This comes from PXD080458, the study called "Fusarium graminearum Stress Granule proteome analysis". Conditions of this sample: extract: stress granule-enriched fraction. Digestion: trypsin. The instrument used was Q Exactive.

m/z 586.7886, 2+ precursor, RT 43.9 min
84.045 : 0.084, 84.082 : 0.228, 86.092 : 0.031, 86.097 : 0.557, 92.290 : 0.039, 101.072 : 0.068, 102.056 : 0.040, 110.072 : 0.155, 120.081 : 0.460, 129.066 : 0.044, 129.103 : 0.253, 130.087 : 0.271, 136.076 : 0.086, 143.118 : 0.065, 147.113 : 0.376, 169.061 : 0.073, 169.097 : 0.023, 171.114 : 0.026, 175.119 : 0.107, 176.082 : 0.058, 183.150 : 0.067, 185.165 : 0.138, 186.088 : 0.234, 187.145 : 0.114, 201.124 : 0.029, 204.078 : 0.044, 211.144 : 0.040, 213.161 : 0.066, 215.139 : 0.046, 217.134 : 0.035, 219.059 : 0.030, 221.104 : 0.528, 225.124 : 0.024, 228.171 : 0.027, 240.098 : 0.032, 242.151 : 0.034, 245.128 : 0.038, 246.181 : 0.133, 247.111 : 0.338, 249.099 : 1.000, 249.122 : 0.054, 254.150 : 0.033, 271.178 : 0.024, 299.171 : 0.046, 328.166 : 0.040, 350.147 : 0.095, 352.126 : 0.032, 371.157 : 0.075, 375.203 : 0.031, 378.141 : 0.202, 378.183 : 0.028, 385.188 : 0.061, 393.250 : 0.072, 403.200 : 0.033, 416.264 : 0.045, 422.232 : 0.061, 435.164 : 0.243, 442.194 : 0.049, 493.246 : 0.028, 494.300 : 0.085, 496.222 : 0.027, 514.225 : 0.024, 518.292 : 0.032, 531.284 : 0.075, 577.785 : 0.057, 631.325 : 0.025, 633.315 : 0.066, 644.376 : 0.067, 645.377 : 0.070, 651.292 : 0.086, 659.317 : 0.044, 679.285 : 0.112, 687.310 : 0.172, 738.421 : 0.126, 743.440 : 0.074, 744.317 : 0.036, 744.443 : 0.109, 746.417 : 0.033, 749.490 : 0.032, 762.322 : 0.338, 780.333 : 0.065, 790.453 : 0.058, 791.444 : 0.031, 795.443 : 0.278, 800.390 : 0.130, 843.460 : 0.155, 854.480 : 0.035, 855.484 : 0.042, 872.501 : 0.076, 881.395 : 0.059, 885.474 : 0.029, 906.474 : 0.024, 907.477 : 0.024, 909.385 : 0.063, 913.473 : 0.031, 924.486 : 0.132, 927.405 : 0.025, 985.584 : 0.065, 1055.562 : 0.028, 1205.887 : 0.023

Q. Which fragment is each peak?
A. 147.11 [y1]; 246.18 [y2]; 393.25 [y3]; 494.30 [y4]; 738.42 [y6]; 795.44 [y7]; 924.49 [y8]; 249.10 [b2]; 378.14 [b3]; 435.16 [b4]; 679.29 [b6]; 780.33 [b7]; 927.41 [b8]; 129.10 [y1-H2O]; 130.09 [y1-NH3]; 228.17 [y2-H2O]; 906.47 [y8-H2O]; 762.32 [b7-H2O]; 909.39 [b8-H2O]; 84.05 [a1]; 221.10 [a2]; 350.15 [a3]; 651.29 [a6]; 577.79 [precursor-H2O^2]; 217.13 [PF-CO internal]; 245.13 [PF internal]; 249.12 [FT internal]; 403.20 [GPFT internal]; 493.25 [PFTF internal]; 84.08 [imm(K-NH3)]; 101.07 [imm(Q)]; 102.06 [imm(E)]; 110.07 [imm(H)]; 120.08 [imm(F)]; 907.48 [y8-H2O+i]

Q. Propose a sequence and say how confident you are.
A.
1. [Gln->pyro-Glu]-QHEGPFTFVK (prob. 0.99)

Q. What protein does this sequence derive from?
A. Levodione reductase (FUG_LOCUS331711, A0A2H3HNZ4, Gibberella zeae), residues 54 to 63.